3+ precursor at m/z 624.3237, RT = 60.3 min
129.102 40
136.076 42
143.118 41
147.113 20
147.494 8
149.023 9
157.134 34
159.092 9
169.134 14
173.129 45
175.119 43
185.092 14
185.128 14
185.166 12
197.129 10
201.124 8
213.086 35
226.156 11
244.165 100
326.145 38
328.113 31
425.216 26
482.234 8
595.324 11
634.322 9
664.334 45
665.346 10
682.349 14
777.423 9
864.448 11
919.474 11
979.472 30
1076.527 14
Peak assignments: {"147.113": "y_1", "244.165": "y_2", "864.448": "y_8", "979.472": "y_9", "1076.527": "y_10", "326.145": "b_3", "425.216": "b_4", "482.234": "b_5", "595.324": "b_6", "682.349": "b_7", "129.102": "y_1-H2O", "226.156": "y_2-H2O", "664.334": "b_7-H2O", "777.423": "b_8-H2O", "157.134": "int(AL-CO)", "173.129": "int(LS-CO)", "185.092": "int(PD-CO)", "185.128": "int(AL)", "201.124": "int(LS)", "213.086": "int(PD)", "328.113": "int(PDD)", "136.076": "immonium Y"}
First choice: STHVGLSLPDDSAYALPK
Match confidence: 0.99
Other contenders: none in contention
Formula: C83H131N21O28
Calculated mass: 1869.9472 Da
Cleavages seen: 10 of 17
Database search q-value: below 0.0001
Order not shown by the fragments: S1-H3, D11-L16

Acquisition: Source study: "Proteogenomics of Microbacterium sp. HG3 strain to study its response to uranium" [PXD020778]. Material from Microbacterium sp. was analysed. Sample conditions: strain: HG3. The protease used was trypsin. MS/MS acquired on Q Exactive HF.